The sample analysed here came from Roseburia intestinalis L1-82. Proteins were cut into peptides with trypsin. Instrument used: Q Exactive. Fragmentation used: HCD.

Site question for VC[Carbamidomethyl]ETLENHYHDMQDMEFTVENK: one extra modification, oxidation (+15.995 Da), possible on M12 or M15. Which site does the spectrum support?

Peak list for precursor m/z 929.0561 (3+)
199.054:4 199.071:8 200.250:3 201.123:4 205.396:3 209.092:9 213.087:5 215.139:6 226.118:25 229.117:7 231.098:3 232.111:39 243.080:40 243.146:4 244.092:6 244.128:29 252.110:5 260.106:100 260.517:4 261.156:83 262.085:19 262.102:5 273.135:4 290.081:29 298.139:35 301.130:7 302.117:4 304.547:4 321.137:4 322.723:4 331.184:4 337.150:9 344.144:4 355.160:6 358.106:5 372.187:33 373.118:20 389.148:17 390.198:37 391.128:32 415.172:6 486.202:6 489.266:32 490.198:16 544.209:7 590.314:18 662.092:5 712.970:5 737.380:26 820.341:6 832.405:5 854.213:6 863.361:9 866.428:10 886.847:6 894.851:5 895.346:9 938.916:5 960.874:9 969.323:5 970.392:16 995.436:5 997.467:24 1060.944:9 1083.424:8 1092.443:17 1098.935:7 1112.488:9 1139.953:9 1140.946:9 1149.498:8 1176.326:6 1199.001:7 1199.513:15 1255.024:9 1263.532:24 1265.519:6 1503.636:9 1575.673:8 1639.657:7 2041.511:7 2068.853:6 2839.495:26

The site is M12: VC[Carbamidomethyl]ETLENHYHDM[Oxidation]QDMEFTVENK. b14 2+ at 894.851, y8 at 997.467 and y9 at 1112.488: consistent with M12, not with M15.

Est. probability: 0.99
Interpreted peaks: 260.106 [b2] | 261.156 [y2] | 232.111 [a2] | 390.198 [y3] | 372.187 [y3-H2O] | 391.128 [C[Carbamidomethyl]ET internal] | 489.266 [y4] | 244.128 [y2-NH3] | 290.081 [C[Carbamidomethyl]E internal] | 737.380 [y6] | 1263.532 [y20 2+] | 997.467 [y8] | 373.118 [C[Carbamidomethyl]ET-H2O internal] | 262.085 [C[Carbamidomethyl]E-CO internal] | 590.314 [y5] | 389.148 [b3] | 490.198 [b4] | 970.392 [y15 2+] | 1199.513 [y19 2+ iso1] | 866.428 [y7] | 1139.953 [b18-H2O 2+] | 895.346 [b14 2+ iso1] | 1112.488 [y9] | 1255.024 [y20-NH3 2+] | 1083.424 [y17-NH3 2+] | 1575.673 [y13-CH4SO] | 1639.657 [y13] | 1199.001 [y19 2+] | 301.130 [HY internal] | 229.117 [VE internal] | 244.092 [EN internal] | 215.139 [TL internal] | 820.341 [y13 2+] | 415.172 [NHY internal] | 894.851 [b14 2+] | 213.087 [ET-H2O internal] | 252.110 [NH internal] | 273.135 [HY-CO internal] | 243.146 [y2-H2O] | 201.123 [TV internal] | 231.098 [ET internal]